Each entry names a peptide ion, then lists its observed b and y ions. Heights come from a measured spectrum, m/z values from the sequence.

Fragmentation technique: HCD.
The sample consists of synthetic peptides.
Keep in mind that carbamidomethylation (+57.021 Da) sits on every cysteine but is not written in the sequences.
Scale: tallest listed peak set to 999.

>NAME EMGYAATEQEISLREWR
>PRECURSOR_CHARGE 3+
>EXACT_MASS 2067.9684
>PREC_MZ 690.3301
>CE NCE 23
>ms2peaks
261.090[75](b2)  318.112[30](b3)  361.198[27](y2)  423.733[18](y6²⁺)  480.275[13](y7²⁺)
481.175[22](b4)  544.796[12](y8²⁺)  552.212[18](b5)  608.825[53](y9²⁺)  623.249[6](b6)
673.347[127](y10²⁺)  723.870[494](y11²⁺)  759.389[836](y12²⁺)  794.908[999](y13²⁺)  876.439[105](y14²⁺)
904.950[611](y15²⁺)
$$$$

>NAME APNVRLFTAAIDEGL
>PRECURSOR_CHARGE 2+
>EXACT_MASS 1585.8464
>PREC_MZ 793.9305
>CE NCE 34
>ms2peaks
132.102[241](y1)  169.097[58](b2)  189.123[347](y2)  283.140[44](b3)  318.166[83](y3)
382.208[39](b4)  399.735[20](b7²⁺)  433.193[77](y4)  450.259[258](b8²⁺)  485.777[497](b9²⁺)
521.296[212](b10²⁺)  538.310[144](b5)  546.277[38](y5)  577.838[22](b11²⁺)  617.314[16](y6)
635.351[96](b12²⁺)  651.394[83](b6)  798.462[176](b7)  899.510[235](b8)  970.547[474](b9)
1041.584[999](b10)  1154.668[375](b11)  1205.652[33](y11)  1269.695[488](b12)  1304.721[12](y12)
1398.738[59](b13)  1418.764[26](y13)  1455.759[52](b14)
$$$$

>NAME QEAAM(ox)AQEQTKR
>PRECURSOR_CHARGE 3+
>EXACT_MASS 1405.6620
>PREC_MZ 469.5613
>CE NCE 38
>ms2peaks
175.119[605](y1)  258.108[138](b2)  303.214[162](y2)  329.146[47](b3)  395.214[70](y6²⁺)
404.262[316](y3)  430.733[359](y7²⁺)  504.251[179](y8²⁺)  532.320[564](y4)  539.769[176](y9²⁺)
661.363[999](y5)  789.421[471](y6)  860.458[572](y7)
$$$$

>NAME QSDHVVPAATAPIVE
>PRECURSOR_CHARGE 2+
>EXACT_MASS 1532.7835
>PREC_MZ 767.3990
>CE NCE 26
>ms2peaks
148.060[58](y1)  247.129[398](y2)  331.125[2](b3)  360.213[11](y3)  382.190[2](b7²⁺)
417.709[13](b8²⁺)  453.227[37](b9²⁺)  457.266[999](y4)  468.184[13](b4)  503.751[169](b10²⁺)
528.303[101](y5)  539.270[290](b11²⁺)  567.252[94](b5)  587.796[358](b12²⁺)  629.350[15](y6)
644.338[147](b13²⁺)  666.321[370](b6)  693.872[62](b14²⁺)  700.388[4](y7)  763.373[7](b7)
834.410[30](b8)  868.477[81](y9)  905.448[78](b9)  967.546[5](y10)  1006.495[62](b10)
1077.532[555](b11)  1287.669[81](b13)
$$$$

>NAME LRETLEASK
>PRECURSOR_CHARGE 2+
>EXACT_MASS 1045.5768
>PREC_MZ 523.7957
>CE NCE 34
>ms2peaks
147.113[672](y1)  234.145[722](y2)  270.192[49](b2)  305.182[537](y3)  371.708[92](b6²⁺)
434.225[96](y4)  500.283[75](b4)  613.367[188](b5)  742.409[999](b6)  777.399[89](y7)
813.446[782](b7)  900.479[448](b8)
$$$$

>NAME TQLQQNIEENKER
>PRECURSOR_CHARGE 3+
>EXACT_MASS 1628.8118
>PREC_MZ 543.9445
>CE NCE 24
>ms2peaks
175.119[8](y1)  230.114[284](b2)  273.653[4](y4²⁺)  304.162[5](y2)  338.175[4](y5²⁺)
343.198[39](b3)  402.696[7](y6²⁺)  432.257[3](y3)  459.238[7](y7²⁺)  471.256[8](b4)
516.259[28](y8²⁺)  546.299[10](y4)  580.289[95](y9²⁺)  599.315[5](b5)  644.318[222](y10²⁺)
675.342[16](y5)  700.860[999](y11²⁺)  713.358[10](b6)  728.357[2](b12²⁺)  764.889[26](y12²⁺)
804.385[32](y6)  826.442[4](b7)  917.469[7](y7)  955.484[1](b8)  1031.512[7](y8)
1159.570[8](y9)
$$$$

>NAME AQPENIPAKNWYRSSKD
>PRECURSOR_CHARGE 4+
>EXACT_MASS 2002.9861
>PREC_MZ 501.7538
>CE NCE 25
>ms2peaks
134.045[30](y1)  200.103[152](b2)  262.140[8](y2)  436.204[2](y4)  451.230[11](y11³⁺)
526.939[6](y13³⁺)  528.249[8](y8²⁺)  569.953[7](y14³⁺)  592.296[11](y9²⁺)  592.305[11](y5)
602.304[999](y15³⁺)  625.320[3](b11²⁺)  627.815[4](y10²⁺)  676.341[97](y11²⁺)  732.883[11](y12²⁺)
755.368[6](y6)  789.905[44](y13²⁺)  854.426[17](y14²⁺)  941.448[4](y7)  1055.490[4](y8)
$$$$

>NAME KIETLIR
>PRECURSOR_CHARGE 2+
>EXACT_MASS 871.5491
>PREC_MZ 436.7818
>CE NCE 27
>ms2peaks
175.119[128](y1)  288.203[57](y2)  371.229[16](b3)  401.287[169](y3)  472.277[29](b4)
502.335[999](y4)  585.361[27](b5)
$$$$

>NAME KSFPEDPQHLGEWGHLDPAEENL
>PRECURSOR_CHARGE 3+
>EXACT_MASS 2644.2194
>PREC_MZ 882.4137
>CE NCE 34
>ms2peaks
132.102[207](y1)  216.134[149](b2)  246.145[337](y2)  295.153[58](b5²⁺)  363.203[271](b3)
375.187[30](y3)  533.751[240](b9²⁺)  589.298[43](b5)  590.293[80](b10²⁺)  672.320[255](y6)
683.325[67](b12²⁺)  704.325[999](b6)  705.320[262](y12²⁺)  801.378[32](b7)  804.876[66](b14²⁺)
873.405[159](b15²⁺)  929.436[284](b8)  929.947[94](b16²⁺)  987.461[345](b17²⁺)  1066.495[69](b9)
1071.506[45](b19²⁺)  1136.027[50](b20²⁺)  1179.579[32](b10)
$$$$

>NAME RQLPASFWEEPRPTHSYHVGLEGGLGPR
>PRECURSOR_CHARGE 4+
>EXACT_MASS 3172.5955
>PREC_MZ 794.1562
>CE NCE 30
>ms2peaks
175.119[91](y1)  272.172[21](y2)  329.193[26](y3)  546.301[136](y11²⁺)  556.320[198](y6)
611.645[44](b15³⁺)  611.655[44](y17³⁺)  640.655[78](b16³⁺)  644.006[63](y18³⁺)  653.373[32](b6)
671.349[31](y13²⁺)  685.363[182](y7)  695.010[23](b17³⁺)  740.696[166](b18³⁺)  749.383[32](b12²⁺)
773.719[101](b19³⁺)  790.402[131](y15²⁺)  792.726[68](b20³⁺)  798.447[134](y8)  800.441[97](b7)
830.421[48](b21³⁺)  848.434[58](b14²⁺)  855.468[999](y9)  873.435[42](b22³⁺)  916.963[73](b15²⁺)
916.979[73](y17²⁺)  954.537[392](y10)  960.479[208](b16²⁺)  965.506[55](y18²⁺)  986.521[38](b8)
1006.505[28](y27³⁺)  1030.027[30](y19²⁺)  1042.011[346](b17²⁺)  1091.596[79](y11)  1110.540[56](b18²⁺)
1115.563[55](b9)  1244.606[84](b10)
$$$$

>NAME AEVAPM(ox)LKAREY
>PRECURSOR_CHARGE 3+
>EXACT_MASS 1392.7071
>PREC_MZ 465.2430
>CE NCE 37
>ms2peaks
182.081[92](y1)  201.087[602](b2)  300.155[58](b3)  333.682[27](y5²⁺)  371.193[10](b4)
390.224[40](y6²⁺)  463.742[212](y7²⁺)  464.252[72](b9²⁺)  467.225[70](y3)  468.245[14](b5)
512.268[999](y8²⁺)  538.262[396](y4)  547.787[190](y9²⁺)  597.321[13](y10²⁺)  666.357[503](y5)
779.441[675](y6)  926.476[148](y7)  1023.529[113](y8)  1094.566[9](y9)
$$$$

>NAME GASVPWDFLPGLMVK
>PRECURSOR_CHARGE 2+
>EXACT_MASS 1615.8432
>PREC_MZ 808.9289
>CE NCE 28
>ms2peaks
129.066[19](b2)  147.113[28](y1)  216.098[163](b3)  246.181[9](y2)  315.166[80](b4)
377.222[27](y3)  412.219[5](b5)  603.323[6](y10²⁺)  644.380[331](y6)  651.849[999](y11²⁺)
701.384[62](y12²⁺)  757.464[59](y7)  904.532[90](y8)  1019.559[163](y9)  1205.639[85](y10)
1302.692[853](y11)
$$$$

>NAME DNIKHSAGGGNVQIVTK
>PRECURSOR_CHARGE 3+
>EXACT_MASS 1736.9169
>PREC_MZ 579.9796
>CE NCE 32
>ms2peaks
147.113[397](y1)  230.077[932](b2)  248.160[999](y2)  304.661[180](b5²⁺)  343.161[156](b3)
344.224[71](y6²⁺)  347.229[558](y3)  348.177[394](b6²⁺)  383.696[209](b7²⁺)  401.245[39](y7²⁺)
412.206[135](b8²⁺)  440.717[86](b9²⁺)  460.313[509](y4)  469.228[152](b10²⁺)  486.777[73](y10²⁺)
522.296[36](y11²⁺)  526.249[847](b11²⁺)  575.784[479](b12²⁺)  588.372[912](y5)  608.315[183](b5)
634.341[316](y13²⁺)  639.813[739](b13²⁺)  687.440[426](y6)  695.347[163](b6)  696.355[367](b14²⁺)
698.389[392](y14²⁺)  745.889[78](b15²⁺)  754.931[218](y15²⁺)  766.384[108](b7)  796.413[49](b16²⁺)
801.483[169](y7)  823.406[87](b8)  858.504[229](y8)  880.427[49](b9)  915.526[244](y9)
937.449[96](b10)  972.547[728](y10)  1043.584[117](y11)  1051.492[141](b11)  1130.616[99](y12)
1150.560[66](b12)  1278.619[34](b13)
$$$$